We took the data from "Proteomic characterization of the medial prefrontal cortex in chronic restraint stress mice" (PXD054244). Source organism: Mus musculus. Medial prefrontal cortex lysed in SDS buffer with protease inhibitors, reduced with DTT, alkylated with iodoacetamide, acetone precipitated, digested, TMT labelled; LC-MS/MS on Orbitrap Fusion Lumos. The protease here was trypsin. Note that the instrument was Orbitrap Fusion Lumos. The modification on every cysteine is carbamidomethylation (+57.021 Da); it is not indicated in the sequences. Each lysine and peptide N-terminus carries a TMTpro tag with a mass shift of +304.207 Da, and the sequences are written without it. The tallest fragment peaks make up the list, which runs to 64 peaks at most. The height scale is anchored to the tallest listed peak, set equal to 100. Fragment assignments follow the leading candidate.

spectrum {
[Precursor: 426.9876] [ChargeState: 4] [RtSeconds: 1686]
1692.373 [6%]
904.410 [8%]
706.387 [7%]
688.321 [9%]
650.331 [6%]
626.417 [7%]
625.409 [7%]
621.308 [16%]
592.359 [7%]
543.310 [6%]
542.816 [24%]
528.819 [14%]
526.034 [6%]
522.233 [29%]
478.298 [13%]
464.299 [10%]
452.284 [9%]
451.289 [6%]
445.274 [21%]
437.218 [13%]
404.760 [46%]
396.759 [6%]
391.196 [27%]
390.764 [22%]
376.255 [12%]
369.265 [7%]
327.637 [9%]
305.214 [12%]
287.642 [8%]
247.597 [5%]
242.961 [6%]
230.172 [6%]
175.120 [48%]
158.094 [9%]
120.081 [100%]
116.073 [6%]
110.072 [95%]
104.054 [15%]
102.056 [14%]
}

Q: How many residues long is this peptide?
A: Number of residues: 11.

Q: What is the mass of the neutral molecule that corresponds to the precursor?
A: Evaluating 4 × (m/z − 1.00728) gives 1703.921 Da.

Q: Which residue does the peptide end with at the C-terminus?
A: R, that is, arginine.

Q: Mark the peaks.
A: E immonium = 102.056 | M immonium = 104.054 | H immonium = 110.072 | F immonium = 120.081 | y1-NH3 = 158.094 | y1 = 175.120 | intact tag = 305.214 | y3 = 391.196 | b4++ = 404.760 | b5++ = 478.298 | y4 = 522.233 | b6++ = 542.816 | b7++ = 592.359 | y5 = 621.308

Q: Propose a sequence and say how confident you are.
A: RPLHFEVMSER 99%

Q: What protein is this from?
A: 5-aminolevulinate synthase, non-specific, mitochondrial (Alas1, Q8VC19), residues 616 to 626.

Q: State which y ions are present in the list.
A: y1, y3, y4 and y5.

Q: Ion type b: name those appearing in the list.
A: b4, b5, b6 and b7.

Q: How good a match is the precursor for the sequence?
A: From the calculated m/z, 426.9848, an error of +6.5 ppm follows.